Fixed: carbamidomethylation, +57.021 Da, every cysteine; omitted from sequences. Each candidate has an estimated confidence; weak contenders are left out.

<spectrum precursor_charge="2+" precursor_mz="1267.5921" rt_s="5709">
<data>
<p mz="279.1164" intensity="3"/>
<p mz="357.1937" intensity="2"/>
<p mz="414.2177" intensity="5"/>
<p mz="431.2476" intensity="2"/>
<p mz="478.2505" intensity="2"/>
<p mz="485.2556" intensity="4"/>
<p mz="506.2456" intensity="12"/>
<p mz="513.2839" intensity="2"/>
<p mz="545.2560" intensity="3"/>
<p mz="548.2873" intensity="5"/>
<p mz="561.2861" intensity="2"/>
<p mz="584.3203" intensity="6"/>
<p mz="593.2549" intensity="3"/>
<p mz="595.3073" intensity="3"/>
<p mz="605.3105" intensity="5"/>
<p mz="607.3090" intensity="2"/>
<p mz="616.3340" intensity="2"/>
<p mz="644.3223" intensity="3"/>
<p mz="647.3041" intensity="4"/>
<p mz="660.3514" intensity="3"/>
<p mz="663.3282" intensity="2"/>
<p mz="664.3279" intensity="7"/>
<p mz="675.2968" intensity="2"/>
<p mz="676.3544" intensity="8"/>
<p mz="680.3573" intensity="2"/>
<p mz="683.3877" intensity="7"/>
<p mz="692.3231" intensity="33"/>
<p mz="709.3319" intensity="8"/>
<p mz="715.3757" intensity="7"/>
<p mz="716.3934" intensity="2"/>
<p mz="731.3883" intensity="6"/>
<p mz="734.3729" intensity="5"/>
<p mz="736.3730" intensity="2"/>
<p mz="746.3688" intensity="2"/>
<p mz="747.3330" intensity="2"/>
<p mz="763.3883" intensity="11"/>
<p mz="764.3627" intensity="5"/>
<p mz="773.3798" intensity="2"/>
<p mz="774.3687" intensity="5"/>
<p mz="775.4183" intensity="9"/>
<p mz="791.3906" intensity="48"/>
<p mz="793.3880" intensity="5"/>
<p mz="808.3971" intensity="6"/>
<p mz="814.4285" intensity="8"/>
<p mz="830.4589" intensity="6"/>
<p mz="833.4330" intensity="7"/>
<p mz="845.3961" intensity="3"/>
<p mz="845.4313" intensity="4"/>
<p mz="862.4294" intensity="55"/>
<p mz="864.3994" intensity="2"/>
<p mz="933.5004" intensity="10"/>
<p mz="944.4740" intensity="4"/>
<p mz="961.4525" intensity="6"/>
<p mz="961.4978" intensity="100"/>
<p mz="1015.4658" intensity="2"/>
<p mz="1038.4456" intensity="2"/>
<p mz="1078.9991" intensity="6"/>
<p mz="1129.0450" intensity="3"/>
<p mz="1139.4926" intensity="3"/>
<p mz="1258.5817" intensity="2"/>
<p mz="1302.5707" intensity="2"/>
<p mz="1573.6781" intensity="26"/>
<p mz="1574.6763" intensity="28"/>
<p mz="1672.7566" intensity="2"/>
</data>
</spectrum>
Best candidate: FMVQWVAVP[Oxidation]ASYTDDVDNFWK [very strong]
Formula: C119H164N26O34S; Error: +2.9 ppm; Matched intensity: 70%; Bond coverage: 12 of 20
Fragment matches: {"279.1164": "b2", "357.1937": "int(WVA)", "478.2505": "a4", "506.2456": "b4", "513.2839": "int(VQWV)", "545.2560": "int(MVQW)", "664.3279": "a5", "675.2968": "b5-NH3", "692.3231": "b5", "709.3319": "y5", "773.3798": "b6-H2O", "774.3687": "b6-NH3", "791.3906": "b6", "808.3971": "y6", "845.3961": "b7-NH3", "862.4294": "b7", "933.5004": "a8", "944.4740": "b8-NH3", "961.4978": "b8", "1038.4456": "y8", "1078.9991": "y18^2+", "1139.4926": "y9", "1258.5817": "p-H2O^2+", "1302.5707": "y10", "1573.6781": "y13", "1574.6763": "y13 iso1", "1672.7566": "y14"}

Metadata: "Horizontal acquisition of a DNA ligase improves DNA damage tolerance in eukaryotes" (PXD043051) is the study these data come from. The sample originates from Adineta vaga. Recorded for this sample: material: whole animal soluble protein extract. The enzyme used for digestion was trypsin. The data come from timsTOF Pro.